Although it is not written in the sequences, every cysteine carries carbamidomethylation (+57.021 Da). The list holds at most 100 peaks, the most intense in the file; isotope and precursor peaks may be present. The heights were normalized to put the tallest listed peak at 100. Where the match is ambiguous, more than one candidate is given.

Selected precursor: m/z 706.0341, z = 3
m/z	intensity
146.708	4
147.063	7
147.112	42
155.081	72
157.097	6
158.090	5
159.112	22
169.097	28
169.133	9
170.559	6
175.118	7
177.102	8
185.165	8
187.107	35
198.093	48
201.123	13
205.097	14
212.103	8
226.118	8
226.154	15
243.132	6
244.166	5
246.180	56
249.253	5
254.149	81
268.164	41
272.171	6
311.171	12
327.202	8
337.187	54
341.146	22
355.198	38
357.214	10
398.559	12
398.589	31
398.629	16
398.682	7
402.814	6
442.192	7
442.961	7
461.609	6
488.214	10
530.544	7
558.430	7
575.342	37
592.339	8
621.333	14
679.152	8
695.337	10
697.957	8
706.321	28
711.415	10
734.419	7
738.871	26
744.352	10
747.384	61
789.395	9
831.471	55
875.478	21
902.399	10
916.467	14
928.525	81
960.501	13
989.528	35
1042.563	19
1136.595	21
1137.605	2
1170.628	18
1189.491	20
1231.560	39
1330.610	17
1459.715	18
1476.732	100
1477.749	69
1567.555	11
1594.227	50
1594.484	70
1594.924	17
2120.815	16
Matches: {"VSVPGVTPNEFNKGDSIEVK": "firm, 99%"}
Molecular formula: C93H150N24O32; Explained intensity: 40%; Bonds covered: 10 of 19; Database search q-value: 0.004; Order taken from the database: V1-S2, V3-V6, P8-E10, G14-D15, S16-E18
Ion assignments:
y13	1476.732
internal VPG	254.149
y7	747.384
y2	246.180
y1	147.112
b3-H2O	268.164
internal PGVT	355.198
y5	575.342
b2	187.107
y9	989.528
b2-H2O	169.097
y13++	738.871
a2	159.112
internal PNE	341.146
y10	1136.595
y8	875.478
y13-NH3	1459.715
internal PNEF	488.214
y3-H2O	357.214
y14++	789.395
internal TPNE	442.192
y10 M+1	1137.605

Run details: The sample derives from Schistosoma mansoni. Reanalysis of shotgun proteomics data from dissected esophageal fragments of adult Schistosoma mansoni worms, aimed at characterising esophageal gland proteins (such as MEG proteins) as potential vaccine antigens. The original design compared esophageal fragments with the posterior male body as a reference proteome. Sample conditions: material: esophageal fragment of adult worm; time: adult, 45 days after mouse infection. The protein sample was treated with trypsin for digestion. The measurements were made on Q Exactive HF.